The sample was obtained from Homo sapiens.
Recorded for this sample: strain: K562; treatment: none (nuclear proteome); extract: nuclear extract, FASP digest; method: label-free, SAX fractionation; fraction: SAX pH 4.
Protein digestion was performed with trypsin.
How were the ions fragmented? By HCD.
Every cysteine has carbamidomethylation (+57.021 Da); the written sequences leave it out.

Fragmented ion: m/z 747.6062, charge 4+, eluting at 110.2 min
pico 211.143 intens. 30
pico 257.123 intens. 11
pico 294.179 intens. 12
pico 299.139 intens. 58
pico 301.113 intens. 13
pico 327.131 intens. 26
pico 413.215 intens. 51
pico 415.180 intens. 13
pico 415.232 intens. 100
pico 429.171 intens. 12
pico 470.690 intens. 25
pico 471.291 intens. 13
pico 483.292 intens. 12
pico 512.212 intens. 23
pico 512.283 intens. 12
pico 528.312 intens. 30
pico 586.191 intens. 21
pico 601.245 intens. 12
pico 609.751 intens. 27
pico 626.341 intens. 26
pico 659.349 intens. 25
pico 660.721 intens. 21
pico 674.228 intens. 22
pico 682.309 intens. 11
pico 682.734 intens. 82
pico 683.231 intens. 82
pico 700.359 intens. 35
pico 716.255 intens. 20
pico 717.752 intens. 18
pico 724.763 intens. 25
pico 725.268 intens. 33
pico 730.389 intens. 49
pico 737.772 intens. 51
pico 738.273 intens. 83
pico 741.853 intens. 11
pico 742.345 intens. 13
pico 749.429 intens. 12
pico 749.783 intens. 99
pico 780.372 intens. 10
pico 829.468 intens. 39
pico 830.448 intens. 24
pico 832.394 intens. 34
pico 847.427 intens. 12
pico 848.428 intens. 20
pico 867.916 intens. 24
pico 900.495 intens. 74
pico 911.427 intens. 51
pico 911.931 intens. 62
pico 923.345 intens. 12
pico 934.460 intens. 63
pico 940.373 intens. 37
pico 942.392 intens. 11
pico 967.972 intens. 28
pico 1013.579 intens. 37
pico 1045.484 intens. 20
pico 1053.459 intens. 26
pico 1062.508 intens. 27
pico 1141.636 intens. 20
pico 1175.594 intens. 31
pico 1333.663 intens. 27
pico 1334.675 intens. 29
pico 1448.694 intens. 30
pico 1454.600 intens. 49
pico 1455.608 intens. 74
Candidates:
  YYGQN(deam)GQQILSASQDGTLQSFSTVHEK	more likely than not
  YYGQNGQQ(deam)ILSASQDGTLQSFSTVHEK	less likely
  YYGQNGQ(deam)QILSASQDGTLQSFSTVHEK	less likely
Positional isomers that this scan does not fully resolve.
Source protein: WD repeat-containing protein 36 (WDR36, Q8NI36)
Species: Homo sapiens
Observed mass: 2986.396 Da
Identified fragments, taking the likeliest candidate:
  299.139 a2
  301.113 int GQN(deam)
  327.131 b2
  413.215 y3
  429.171 int QN(deam)GQ
  483.292 int QQIL
  512.212 b4
  512.283 y4
  700.359 y6
  780.372 y14-NH3^2
  832.394 y15^2
  847.427 y7
  867.916 y16^2
  911.427 y17^2
  911.931 y17^2 isotope
  923.345 b8-NH3
  934.460 y8
  940.373 b8
  967.972 y18^2
  1045.484 y9-NH3
  1053.459 b9
  1062.508 y9
  1175.594 y10
  1333.663 y12
  1334.675 y12 isotope
  1448.694 y13